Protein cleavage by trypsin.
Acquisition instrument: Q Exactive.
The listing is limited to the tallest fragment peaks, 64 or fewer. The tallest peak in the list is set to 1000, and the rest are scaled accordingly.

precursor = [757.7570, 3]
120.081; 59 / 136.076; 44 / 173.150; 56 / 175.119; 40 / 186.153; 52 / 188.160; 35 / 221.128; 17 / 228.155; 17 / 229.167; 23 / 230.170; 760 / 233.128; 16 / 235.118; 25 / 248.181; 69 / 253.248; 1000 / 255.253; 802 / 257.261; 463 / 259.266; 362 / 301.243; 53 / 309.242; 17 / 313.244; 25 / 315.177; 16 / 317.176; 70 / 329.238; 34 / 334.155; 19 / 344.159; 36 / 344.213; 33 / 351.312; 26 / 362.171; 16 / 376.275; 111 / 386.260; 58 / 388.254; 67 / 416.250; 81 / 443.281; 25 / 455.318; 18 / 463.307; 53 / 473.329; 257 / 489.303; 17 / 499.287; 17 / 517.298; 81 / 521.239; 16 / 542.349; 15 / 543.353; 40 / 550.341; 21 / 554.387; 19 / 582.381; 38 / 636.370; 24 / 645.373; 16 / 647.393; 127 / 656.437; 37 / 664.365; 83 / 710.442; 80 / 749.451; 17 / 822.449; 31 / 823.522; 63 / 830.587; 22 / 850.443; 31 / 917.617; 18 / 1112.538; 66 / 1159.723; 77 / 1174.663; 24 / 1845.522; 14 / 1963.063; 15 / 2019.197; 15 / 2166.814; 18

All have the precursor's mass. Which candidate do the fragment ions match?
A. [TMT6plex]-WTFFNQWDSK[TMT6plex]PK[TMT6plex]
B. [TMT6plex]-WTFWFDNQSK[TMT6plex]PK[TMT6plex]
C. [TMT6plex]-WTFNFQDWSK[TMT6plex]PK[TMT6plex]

B, i.e. [TMT6plex]-WTFWFDNQSK[TMT6plex]PK[TMT6plex].

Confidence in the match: high, 99%
Ions assigned: {"230.170": "intact tag", "473.329": "y2", "376.275": "y1", "664.365": "b3", "517.298": "b2", "416.250": "b1", "1159.723": "y6", "388.254": "a1", "1112.538": "b6", "120.081": "imm. F", "822.449": "a4", "850.443": "b4", "636.370": "a3", "830.587": "y3", "455.318": "y2-H2O", "917.617": "y4", "499.287": "b2-H2O", "489.303": "a2"}